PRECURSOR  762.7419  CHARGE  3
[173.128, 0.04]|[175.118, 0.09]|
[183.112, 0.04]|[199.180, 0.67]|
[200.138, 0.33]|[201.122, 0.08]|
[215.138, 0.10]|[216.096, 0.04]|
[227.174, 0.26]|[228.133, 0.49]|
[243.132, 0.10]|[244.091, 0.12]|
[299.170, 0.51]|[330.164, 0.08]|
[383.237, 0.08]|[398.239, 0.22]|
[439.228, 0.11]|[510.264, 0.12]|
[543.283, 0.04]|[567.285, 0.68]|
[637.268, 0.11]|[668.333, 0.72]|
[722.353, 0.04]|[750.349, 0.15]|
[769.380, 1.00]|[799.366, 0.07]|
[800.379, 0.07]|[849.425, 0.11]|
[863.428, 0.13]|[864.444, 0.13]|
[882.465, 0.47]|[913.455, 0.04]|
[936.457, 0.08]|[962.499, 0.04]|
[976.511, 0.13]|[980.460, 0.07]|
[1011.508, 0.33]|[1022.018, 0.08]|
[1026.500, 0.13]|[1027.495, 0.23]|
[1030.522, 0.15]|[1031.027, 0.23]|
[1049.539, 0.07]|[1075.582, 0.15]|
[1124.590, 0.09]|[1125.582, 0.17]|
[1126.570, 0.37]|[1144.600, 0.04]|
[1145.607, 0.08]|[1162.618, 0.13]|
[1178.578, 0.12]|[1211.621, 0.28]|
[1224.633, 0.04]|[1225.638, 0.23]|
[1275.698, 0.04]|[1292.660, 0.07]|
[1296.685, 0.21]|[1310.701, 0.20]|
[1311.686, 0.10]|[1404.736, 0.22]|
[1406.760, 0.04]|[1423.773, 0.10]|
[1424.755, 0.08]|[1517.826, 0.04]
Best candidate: LLNEAQGHIVSLELTTGATYR
Est. probability: 0.99
Alternative assignments: none in contention
Modified residues: none
Error: +1.0 ppm
Protein: Small nuclear ribonucleoprotein Sm D3 (SMD3, P43321)
Order not shown by the fragments: N3-H8, T19-Y20
What each peak is: 769.380 [y7], 668.333 [y6], 567.285 [y5], 199.180 [a2], 882.465 [y8], 1011.508 [y9], 1211.621 [y11], 227.174 [b2], 1031.027 [y19^2+i], 1404.736 [b13], 1310.701 [y12], 1075.582 [b10], 1030.522 [y19^2], 1162.618 [b11], 863.428 [b8], 976.511 [b9], 510.264 [y4], 244.091 [internal NE], 439.228 [y3], 215.138 [internal LT], 1423.773 [y13], 243.132 [internal LE], 1124.590 [y10], 175.118 [y1], 201.122 [internal SL], 330.164 [internal SLE], 1144.600 [b11-H2O], 1517.826 [b14], 173.128 [internal SL-CO], 1275.698 [b12], 183.112 [internal SL-H2O], 216.096 [internal NE-CO]
Looks chimeric with: NLAVVNLDWDHVK/2 at m/z 761.91, with 228.133 [b2], 299.170 [b3], 383.237 [y3], 398.239 [b4], 799.366 [y6], 1026.500 [y8], 1224.633 [y10]

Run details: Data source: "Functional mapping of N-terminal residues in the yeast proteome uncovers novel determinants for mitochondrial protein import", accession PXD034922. The sample originates from Saccharomyces cerevisiae. Experimental condition: strain: BY4741; material: cells; genotype: NAT3-protein A tagged; treatment: bait Nat3p (NatB); extract: IgG affinity purification of translating ribosomes (sel-TRAP). The enzyme used for digestion was trypsin. Mass spectrometer: Q Exactive. Fragmentation method: HCD.